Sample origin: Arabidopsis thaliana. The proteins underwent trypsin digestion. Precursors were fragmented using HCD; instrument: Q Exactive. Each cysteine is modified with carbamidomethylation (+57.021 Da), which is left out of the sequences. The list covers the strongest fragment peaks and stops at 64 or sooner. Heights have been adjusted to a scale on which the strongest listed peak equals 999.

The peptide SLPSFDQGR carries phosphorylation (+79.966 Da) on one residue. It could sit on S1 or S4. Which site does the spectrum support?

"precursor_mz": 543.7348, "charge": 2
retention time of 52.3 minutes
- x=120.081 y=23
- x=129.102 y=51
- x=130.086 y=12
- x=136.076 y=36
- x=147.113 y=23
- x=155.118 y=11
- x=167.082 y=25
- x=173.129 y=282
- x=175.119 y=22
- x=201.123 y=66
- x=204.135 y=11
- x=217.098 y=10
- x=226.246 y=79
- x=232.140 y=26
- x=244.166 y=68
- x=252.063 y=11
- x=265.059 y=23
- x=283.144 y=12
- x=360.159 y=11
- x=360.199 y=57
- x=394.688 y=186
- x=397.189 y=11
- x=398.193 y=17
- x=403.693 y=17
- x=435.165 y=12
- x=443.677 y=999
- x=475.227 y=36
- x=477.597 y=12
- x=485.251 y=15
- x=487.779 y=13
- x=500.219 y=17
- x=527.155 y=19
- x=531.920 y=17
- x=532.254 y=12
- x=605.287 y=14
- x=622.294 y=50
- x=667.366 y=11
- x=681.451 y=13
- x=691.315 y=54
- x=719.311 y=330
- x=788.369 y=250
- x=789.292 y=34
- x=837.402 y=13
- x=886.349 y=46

The site that agrees with b2 at 201.123, y7++ at 443.677 and y7 at 886.349 is S4 and not S1. Site: S4. Peptide: SLPS(ph)FDQGR.

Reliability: very strong
What each peak is:
175.119 → y1
232.140 → y2
360.199 → y3
475.227 → y4
622.294 → y5
789.292 → y6
886.349 → y7
443.677 → y7++
500.219 → y8++
201.123 → b2
691.315 → y6-H3PO4
788.369 → y7-H3PO4
394.688 → y7-H3PO4++
435.165 → y7-NH3++
173.129 → a2
265.059 → int PS(ph)
527.155 → int PS(ph)FD
120.081 → F immonium